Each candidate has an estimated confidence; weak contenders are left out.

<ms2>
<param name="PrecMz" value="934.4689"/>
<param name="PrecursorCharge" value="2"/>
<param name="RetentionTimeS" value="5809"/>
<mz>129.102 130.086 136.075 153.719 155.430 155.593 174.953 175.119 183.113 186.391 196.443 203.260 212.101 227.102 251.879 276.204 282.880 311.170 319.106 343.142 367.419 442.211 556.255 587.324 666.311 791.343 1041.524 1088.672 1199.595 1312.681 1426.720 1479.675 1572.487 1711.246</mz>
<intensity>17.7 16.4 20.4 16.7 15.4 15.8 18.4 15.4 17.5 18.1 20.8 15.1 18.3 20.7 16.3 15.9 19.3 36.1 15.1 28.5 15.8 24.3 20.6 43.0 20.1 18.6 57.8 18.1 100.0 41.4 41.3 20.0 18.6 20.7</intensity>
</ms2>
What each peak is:
175.119 y1 +R
587.324 y5
1041.524 y9
1199.595 y11 +SA
1312.681 y12 +I
1426.720 y13 +N
343.142 b3 +MPN
442.211 b4 +V
556.255 b5 +N
212.101 internal PN
227.102 internal PE
311.170 internal PNV
Proposed sequence: MPNVNISAPEIDANLNR
How sure: probable, 90%
PTMs: none | Intensity explained: 53% | From protein: AHNAK nucleoprotein (AHNAK, A0A671VWS5) | Precursor neutral mass: 1866.923 Da | Residues whose order the peaks leave open: M1-N3, S7-A8, P9-D12, A13-N16

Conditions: Sample source (organism): Sparus aurata. Experimental condition: material: skin mucus; treatment: hypoxia. Enzymatic digestion was performed using trypsin. Spectrometer: Q Exactive.